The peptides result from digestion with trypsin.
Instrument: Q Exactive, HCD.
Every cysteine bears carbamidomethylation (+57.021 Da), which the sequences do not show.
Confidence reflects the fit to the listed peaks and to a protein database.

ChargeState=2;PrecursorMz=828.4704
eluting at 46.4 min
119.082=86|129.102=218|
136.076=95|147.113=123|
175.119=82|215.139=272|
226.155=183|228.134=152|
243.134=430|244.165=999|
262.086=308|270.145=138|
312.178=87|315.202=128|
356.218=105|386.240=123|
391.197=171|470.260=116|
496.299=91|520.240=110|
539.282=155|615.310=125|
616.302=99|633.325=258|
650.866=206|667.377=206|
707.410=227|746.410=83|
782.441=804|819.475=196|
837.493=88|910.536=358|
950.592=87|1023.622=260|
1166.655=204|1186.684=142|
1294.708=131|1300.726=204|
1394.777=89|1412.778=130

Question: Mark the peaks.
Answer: y1-H2O+ 129.102 | Y immonium 136.076 | y1+ 147.113 | a2+ 215.139 | y2-H2O+ 226.155 | IN internal 228.134 | b2+ 243.134 | y2+ 244.165 | y3+ 315.202 | b3+ 356.218 | y4+ 386.240 | INY internal 391.197 | b4+ 470.260 | PIGEAA internal 539.282 | b5-H2O+ 615.310 | b5-NH3+ 616.302 | b5+ 633.325 | y12++ 650.866 | y7-H2O+ 667.377 | y13++ 707.410 | b6+ 746.410 | y8+ 782.441 | y9+ 910.536 | y10+ 1023.622 | y11+ 1186.684 | y12+ 1300.726 | b13-H2O+ 1394.777 | b13+ 1412.778

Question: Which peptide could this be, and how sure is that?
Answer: ELINYLKPIGEAAPK (0.99)

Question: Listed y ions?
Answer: y1, y2, y3, y4, y8, y9, y10, y11, y12 and y13.

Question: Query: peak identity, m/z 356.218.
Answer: At m/z 356.218: b3+, corresponding to the first 3 residues (ELI), charge 1+.

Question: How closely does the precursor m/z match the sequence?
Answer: The mass error is -1.9 ppm, as the calculated m/z is 828.4720.